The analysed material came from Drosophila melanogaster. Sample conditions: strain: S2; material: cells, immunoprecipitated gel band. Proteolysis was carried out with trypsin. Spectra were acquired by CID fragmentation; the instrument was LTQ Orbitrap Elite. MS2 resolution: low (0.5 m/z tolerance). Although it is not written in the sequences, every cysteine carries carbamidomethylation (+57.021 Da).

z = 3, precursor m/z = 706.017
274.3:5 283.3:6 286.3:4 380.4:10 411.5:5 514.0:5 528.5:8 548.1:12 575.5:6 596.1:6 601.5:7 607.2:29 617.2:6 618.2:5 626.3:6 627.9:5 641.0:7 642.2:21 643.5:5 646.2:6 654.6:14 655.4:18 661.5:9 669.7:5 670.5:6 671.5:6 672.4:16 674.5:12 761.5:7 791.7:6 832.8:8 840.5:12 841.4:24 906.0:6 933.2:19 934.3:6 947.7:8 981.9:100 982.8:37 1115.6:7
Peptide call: GPPGKPGQQGPPGEAGEGGINSK
Probability correct: 0.90
PTMs: none; Elemental formula: C89H142N28O32; Monoisotopic mass: 2115.0345 Da; Share of listed intensity explained: 38%; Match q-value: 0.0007; Precursor neutral mass: 2115.029 Da; Residues the ladder does not order: G1-P2, P3-K5, P6-G10, P12-A15, G16-E17, G18-K23
Peak identities:
575.5  y6
607.2  y13 2+
626.3  y14-H2O 2+
761.5  y8
840.5  y18 2+
933.2  y20 2+ or b21-H2O 2+
981.9  y21 2+
1115.6  y12